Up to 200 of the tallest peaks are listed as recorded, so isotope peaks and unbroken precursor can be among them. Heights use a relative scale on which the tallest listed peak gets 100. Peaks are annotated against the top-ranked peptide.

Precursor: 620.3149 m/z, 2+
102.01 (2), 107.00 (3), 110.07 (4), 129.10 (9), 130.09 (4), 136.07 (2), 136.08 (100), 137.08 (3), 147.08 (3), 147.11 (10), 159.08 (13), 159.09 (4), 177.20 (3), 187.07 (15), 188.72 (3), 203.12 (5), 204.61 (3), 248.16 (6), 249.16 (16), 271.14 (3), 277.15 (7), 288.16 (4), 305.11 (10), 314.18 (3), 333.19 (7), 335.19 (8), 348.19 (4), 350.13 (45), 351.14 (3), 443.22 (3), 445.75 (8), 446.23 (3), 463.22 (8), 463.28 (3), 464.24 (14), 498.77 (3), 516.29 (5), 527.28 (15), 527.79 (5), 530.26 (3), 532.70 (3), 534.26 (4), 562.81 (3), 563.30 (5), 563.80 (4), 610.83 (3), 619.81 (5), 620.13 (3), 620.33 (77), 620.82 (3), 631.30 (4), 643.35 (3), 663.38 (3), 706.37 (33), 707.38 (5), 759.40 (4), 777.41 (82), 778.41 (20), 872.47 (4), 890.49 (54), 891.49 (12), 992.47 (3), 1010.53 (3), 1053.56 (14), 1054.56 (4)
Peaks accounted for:
m/z 147.11: y1 +K
m/z 248.16: y2 +T
m/z 335.19: y3 +S
m/z 464.24: y4 +E
m/z 706.37: y5 +K(gg)
m/z 777.41: y6 +A
m/z 890.49: y7 +L
m/z 445.75: y7(2+)
m/z 1053.56: y8 +Y
m/z 527.28: y8(2+)
m/z 187.07: b2 +DA
m/z 350.13: b3 +Y
m/z 463.22: b4 +L
m/z 534.26: b5 +A
m/z 992.47: b8 +K(gg)ES
m/z 129.10: y1-H2O
m/z 130.09: y1-NH3
m/z 446.23: y4-H2O
m/z 759.40: y6-H2O
m/z 159.08: a2
m/z 249.16: int(YL-CO)
m/z 277.15: int(YL)
m/z 314.18: int(AK(gg))
m/z 348.19: int(AYL)
m/z 530.26: int(AK(gg)ES)
m/z 136.08: imm(Y)
m/z 137.08: imm(Y) iso1
m/z 351.14: b3 iso1
m/z 527.79: y8(2+) iso1
m/z 707.38: y5 iso1
m/z 778.41: y6 iso1
m/z 891.49: y7 iso1
m/z 1054.56: y8 iso1
Putative peptide: DAYLAK(gg)ESTK, 0.99
Formula: C53H86N14O20
Calculated mass: 1238.6143 Da
Precursor mass error: +0.8 ppm
Bond coverage: 8 of 9
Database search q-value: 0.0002
Observed mass: 1238.615 Da

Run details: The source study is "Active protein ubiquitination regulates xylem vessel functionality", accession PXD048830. The sample was sourced from Arabidopsis thaliana. The sample: material: seedling; treatment: dexamethasone (DEX); dose: 10 uM; time: 6 h; medium: Murashige and Skoog medium; extract: ubiquitin remnant (K-ε-GG) peptide immunoprecipitation. Protein cleavage by trypsin. Spectra were acquired by HCD fragmentation; the instrument was Q Exactive Plus.